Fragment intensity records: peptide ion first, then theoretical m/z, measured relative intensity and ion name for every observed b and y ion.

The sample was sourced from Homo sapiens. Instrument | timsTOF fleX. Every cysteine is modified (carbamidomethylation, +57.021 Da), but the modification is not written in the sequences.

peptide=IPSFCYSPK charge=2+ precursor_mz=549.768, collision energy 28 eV
331.198 413 y3+
494.261 626 y4+
654.292 999 y5+
801.360 706 y6+
855.371 273 b7+
888.392 473 y7+
985.445 873 y8+

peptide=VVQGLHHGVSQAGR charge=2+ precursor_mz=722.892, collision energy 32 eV
431.236 333 y4+
518.268 999 y5+
617.337 946 y6+
634.367 653 b6+
674.358 599 y7+
771.426 679 b7+
811.417 613 y8+
927.516 573 b9+
948.476 506 y9+
1118.581 559 y11+

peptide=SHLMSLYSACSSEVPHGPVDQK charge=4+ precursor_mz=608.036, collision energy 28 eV
275.171 233 y2+
338.182 39 b3+
439.230 351 y8++
469.223 142 b4+
553.285 249 y10++
556.255 265 b5+
596.801 261 y11++
640.318 999 y12++
643.341 178 y6+
669.339 186 b6+
720.333 304 y13++
755.851 288 y14++
780.400 115 y7+
799.367 415 y15++
832.402 284 b7+
877.453 407 y8+
919.434 237 b8+
976.521 178 y9+
990.471 99 b9+
1150.502 87 b10+
1192.596 269 y11+
1237.534 126 b11+
1324.566 154 b12+

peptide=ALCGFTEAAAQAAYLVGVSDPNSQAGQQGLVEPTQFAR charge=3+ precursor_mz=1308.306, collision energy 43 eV
393.224 383 y3+
521.283 861 y4+
549.249 500 b5+
650.297 680 b6+
715.873 999 y13++
719.383 755 y6+
751.392 372 y14++
779.339 361 b7+
848.426 510 y7+
850.376 425 b8+
921.413 617 b9+
947.495 648 y8+
964.485 457 y18++
992.451 319 b10+
1021.998 882 y19++
1060.579 117 y9+
1065.514 680 y20++
1115.048 850 y21++
1117.600 584 y10+
1120.509 244 b11+
1143.559 861 y22++
1191.546 510 b12+
1193.093 988 y23++
1245.659 351 y11+
1249.635 659 y24++
1262.583 446 b13+
1331.167 563 y25++
1366.686 478 y26++
1425.647 96 b14+
1538.731 595 b15+
1637.799 351 b16+

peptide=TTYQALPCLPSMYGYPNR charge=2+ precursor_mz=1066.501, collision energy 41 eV
386.215 200 y3+
494.225 606 b4+
565.262 380 b5+
606.299 193 y5+
678.346 999 b6+
769.363 419 y6+
775.398 406 b7+
987.435 490 y8+
1048.513 187 b9+
1084.488 309 y9+
1197.572 226 y10+
1357.603 206 y11+
1454.656 148 y12+
1526.702 239 b13+
1567.740 142 y13+

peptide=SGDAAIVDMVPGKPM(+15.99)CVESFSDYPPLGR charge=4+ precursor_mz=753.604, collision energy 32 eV
331.125 580 b4+
402.162 892 b5+
442.277 440 y4+
515.246 655 b6+
526.264 935 y9++
539.330 978 y5+
569.780 634 y10++
614.314 279 b7+
702.393 236 y6+
729.341 924 b8+
743.357 902 b15++
817.420 655 y7+
837.369 226 y14++
860.382 999 b9+
904.452 354 y8+
959.450 322 b10+
1026.979 827 y18++
1097.995 569 b21++
1138.553 247 y10+
1142.034 365 y20++
1155.508 269 b22++

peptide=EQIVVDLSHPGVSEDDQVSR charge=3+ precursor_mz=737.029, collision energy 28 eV
258.108 160 b2+
361.219 323 y3+
371.193 97 b3+
468.207 187 y8++
470.261 173 b4+
489.278 215 y4+
569.329 177 b5+
594.778 399 y11++
604.305 187 y5+
663.308 132 y12++
684.356 83 b6+
706.824 444 y13++
763.366 205 y14++
797.440 142 b7+
820.879 538 y15++
848.374 108 y7+
870.413 999 y16++
884.472 128 b8+
919.948 440 y17++
935.406 62 y8+
976.490 180 y18++
1021.531 153 b9+
1091.496 97 y10+
1188.549 153 y11+

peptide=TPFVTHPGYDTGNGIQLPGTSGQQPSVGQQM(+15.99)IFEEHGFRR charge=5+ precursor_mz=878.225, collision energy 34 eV
546.292 72 b5+
637.296 749 b12++
683.351 401 b6+
694.318 164 b13++
722.828 999 b14++
779.370 66 b15++
797.383 283 y12++
801.411 118 y6+
825.894 315 y13++
843.400 953 b16++
899.942 335 b17++
967.471 342 y16++
1031.500 388 y17++
1071.019 131 b21++
1095.529 427 y18++
1099.529 125 b22++
1115.516 164 b10+
1124.040 289 y19++
1167.556 401 y20++
1227.588 355 b24++
1246.590 473 y22++
1295.117 408 y23++
1351.659 223 y24++
1444.649 79 b14+